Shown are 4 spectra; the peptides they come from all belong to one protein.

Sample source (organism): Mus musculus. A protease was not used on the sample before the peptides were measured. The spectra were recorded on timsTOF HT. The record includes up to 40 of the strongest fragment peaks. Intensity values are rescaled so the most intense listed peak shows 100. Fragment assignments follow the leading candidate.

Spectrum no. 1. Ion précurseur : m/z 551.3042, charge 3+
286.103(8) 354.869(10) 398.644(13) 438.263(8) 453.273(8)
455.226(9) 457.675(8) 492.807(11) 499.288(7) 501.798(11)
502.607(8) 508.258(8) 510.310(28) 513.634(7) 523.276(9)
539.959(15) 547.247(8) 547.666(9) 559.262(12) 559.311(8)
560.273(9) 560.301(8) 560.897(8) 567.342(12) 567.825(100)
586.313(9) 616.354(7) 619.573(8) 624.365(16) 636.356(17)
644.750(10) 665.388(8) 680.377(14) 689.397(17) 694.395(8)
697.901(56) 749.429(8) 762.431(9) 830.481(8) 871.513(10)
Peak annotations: 567.825 -> y10^2 | 697.901 -> y12^2 | 510.310 -> y9^2 | 636.356 -> y5 | 689.397 -> y12-NH3^2 | 624.365 -> y11^2 | 501.798 -> y9-NH3^2 | 523.276 -> y4 | 559.311 -> y10-NH3^2 | 749.429 -> y6
Plausible peptides:
* EQFIDAAKIIRHPN [secure]

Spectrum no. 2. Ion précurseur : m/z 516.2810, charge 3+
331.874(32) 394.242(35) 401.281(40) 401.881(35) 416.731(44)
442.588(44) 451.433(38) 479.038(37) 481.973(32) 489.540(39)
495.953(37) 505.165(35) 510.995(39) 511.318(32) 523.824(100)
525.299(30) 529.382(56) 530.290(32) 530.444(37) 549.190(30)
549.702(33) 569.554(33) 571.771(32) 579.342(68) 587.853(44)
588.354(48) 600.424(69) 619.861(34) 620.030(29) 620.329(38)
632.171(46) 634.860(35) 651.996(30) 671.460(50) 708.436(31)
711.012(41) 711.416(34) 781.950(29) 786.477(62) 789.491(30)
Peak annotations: 523.824 -> y9^2 | 600.424 -> y5 | 579.342 -> y10-NH3^2 | 786.477 -> y7 | 529.382 -> y4 | 671.460 -> y6 | 588.354 -> y10^2 iso1 | 587.853 -> y10^2 | 401.281 -> y3
Plausible peptides:
* EGGEQFIDAAKIIR [secure]

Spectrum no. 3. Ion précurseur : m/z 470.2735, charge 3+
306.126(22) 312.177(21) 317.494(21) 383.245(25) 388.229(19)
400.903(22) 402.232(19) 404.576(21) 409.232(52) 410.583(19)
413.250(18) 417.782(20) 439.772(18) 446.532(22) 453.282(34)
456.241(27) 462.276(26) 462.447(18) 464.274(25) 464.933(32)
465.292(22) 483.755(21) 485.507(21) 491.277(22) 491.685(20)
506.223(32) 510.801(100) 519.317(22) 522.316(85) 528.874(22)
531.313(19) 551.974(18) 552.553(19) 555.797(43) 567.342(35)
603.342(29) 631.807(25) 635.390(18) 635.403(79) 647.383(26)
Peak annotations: 510.801 -> y9^2 | 522.316 -> y4 | 635.403 -> y5 | 409.232 -> y3 | 567.342 -> y10^2 | 453.282 -> y8^2 | 647.383 -> b11^2 | 464.274 -> p-H2O^3
Plausible peptides:
* QFIDAAKIIRHP [secure]

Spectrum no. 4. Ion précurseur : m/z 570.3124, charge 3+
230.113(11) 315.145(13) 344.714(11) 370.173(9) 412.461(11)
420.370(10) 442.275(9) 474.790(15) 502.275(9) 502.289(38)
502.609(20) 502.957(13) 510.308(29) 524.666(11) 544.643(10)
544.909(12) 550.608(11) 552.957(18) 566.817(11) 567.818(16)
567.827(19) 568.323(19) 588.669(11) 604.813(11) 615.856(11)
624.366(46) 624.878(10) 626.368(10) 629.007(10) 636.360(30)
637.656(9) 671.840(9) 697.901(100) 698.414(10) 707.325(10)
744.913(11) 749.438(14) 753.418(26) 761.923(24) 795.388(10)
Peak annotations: 697.901 -> y12^2 | 624.366 -> y11^2 | 636.360 -> y5 | 510.308 -> y9^2 | 753.418 -> y13-NH3^2 | 761.923 -> y13^2 | 568.323 -> y10^2 iso1 | 567.827 -> y10^2 | 474.790 -> y8^2 | 749.438 -> y6 | 615.856 -> y11-NH3^2 | 230.113 -> y2
Plausible peptides:
* GEQFIDAAKIIRHPN [secure]

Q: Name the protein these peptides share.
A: trypsin (Prss3b, Q9CPN9).

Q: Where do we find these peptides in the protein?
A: EGGEQFIDAAKIIR (83-96), GEQFIDAAKIIRHPN (85-99), EQFIDAAKIIRHPN (86-99), QFIDAAKIIRHP (87-98).

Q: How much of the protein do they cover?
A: 17 of 247 amino acid residues (7%).